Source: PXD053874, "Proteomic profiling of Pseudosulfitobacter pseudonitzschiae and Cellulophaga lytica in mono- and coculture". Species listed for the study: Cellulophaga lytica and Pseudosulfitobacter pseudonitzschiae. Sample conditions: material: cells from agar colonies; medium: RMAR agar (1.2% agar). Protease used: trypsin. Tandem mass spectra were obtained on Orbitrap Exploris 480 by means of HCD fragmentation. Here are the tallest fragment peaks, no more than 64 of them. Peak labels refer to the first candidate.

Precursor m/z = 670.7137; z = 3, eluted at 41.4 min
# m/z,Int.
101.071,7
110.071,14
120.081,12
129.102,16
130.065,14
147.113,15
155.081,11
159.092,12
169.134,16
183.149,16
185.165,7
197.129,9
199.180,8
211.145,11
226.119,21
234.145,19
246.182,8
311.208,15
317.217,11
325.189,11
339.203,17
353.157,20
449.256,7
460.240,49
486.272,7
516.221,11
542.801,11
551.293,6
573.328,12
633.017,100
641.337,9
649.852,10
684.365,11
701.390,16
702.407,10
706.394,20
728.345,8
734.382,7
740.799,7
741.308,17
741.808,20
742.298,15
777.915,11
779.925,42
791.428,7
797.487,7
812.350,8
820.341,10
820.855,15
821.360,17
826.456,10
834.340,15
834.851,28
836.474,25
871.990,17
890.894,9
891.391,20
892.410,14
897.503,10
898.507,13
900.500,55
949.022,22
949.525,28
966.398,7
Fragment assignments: 633.017 is y17 3+, 900.500 is y16 2+, 779.925 is y13 2+, 949.525 is y17 2+ isotope, 836.474 is y14 2+, 949.022 is y17 2+, 226.119 is int PGA, 706.394 is y12 2+, 339.203 is b4, 871.990 is y15 2+, 129.102 is y1-H2O, 183.149 is a2, 311.208 is a4, 147.113 is y1, 110.071 is H immonium, 120.081 is F immonium, 211.145 is b2, 542.801 is y9 2+, 317.217 is y3, 649.852 is y11 2+, 641.337 is y11-NH3 2+, 246.182 is y2, 486.272 is int PGALF
Top candidate: LPGALFIVDTMREHIAVK (confidence 0.99)
Modified residues: none | Formula: C92H152N24O24S | Monoisotopic mass: 2009.1132 Da | Matched intensity: 48% | Backbone bonds with an ion: 11 of 17 | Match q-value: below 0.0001 | Organism: Cellulophaga lytica | Measured neutral mass: 2009.119 Da | Residues whose order the peaks leave open: V8-D9, T10-I15
Probably co-isolated: TNHYWFDMNRDWLPVQLPESK (4+, m/z 669.82): 234.145 is y2, 353.157 is b3, 460.240 is y4, 516.221 is b4, 573.328 is y5, 897.503 is y8